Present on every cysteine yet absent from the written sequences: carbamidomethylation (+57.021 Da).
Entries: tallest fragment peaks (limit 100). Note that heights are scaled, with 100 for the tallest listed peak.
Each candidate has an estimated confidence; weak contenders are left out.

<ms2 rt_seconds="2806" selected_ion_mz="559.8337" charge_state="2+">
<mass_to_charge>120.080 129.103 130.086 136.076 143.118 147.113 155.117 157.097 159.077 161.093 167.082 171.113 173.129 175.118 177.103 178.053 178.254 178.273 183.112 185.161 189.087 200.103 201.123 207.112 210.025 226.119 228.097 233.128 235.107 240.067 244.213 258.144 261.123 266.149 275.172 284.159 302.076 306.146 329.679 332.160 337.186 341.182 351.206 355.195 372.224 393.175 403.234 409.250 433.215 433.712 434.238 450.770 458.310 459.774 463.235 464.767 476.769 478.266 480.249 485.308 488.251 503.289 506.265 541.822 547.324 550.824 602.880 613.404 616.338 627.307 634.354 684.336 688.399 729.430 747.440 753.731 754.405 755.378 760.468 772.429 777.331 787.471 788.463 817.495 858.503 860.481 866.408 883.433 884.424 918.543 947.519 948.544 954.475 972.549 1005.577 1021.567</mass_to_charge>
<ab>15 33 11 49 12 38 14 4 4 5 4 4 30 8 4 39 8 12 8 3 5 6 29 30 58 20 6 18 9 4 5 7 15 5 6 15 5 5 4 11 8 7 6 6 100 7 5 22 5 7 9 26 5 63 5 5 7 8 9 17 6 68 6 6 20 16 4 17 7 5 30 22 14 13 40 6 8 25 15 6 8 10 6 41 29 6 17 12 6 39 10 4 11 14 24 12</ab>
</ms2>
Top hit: LSTGFKIPQK (confidence 99%)
Modified residues: none
Molecular formula: C52H87N13O14
Calculated mass: 1117.6495 Da
Share of listed intensity explained: 56%
Bonds covered: 9 of 9
Species: Mus musculus
Precursor neutral mass: 1117.653 Da
Peptide ends: one end was not made by the enzyme
Order not shown by the fragments: none
Matched peaks: F immonium (120.080); y1-H2O (129.103); y1-NH3 (130.086); y1 (147.113); int. TG (159.077); int. ST-CO (161.093); a2 (173.129); b2-H2O (183.112); int. ST (189.087); b2 (201.123); int. PQ (226.119); y2-NH3 (258.144); y2 (275.172); b3-H2O (284.159); int. TGF (306.146); b4-H2O (341.182); y3-NH3 (355.195); y3 (372.224); int. STGF (393.175); y7 2+ (409.250); int. TGFK (434.238); y8-H2O 2+ (450.770); y8 2+ (459.774); b9-NH3 2+ (478.266); y4 (485.308); b5-H2O (488.251); y9 2+ (503.289); b5 (506.265); p-H2O 2+ (550.824); y5 (613.404); b6-H2O (616.338); b6 (634.354); b7-H2O (729.430); b7 (747.440); y6 (760.468); y7 (817.495); y8 (918.543); b9 (972.549); y9 (1005.577)

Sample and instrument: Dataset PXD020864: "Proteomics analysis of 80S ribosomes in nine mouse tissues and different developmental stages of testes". The sample was prepared from Mus musculus. Recorded for this sample: material: liver; time: adult; extract: 80S ribosome (monosome) proteins. For digestion, trypsin was used. The peptide ions were fragmented by HCD; the mass spectrometer was Orbitrap Fusion Lumos.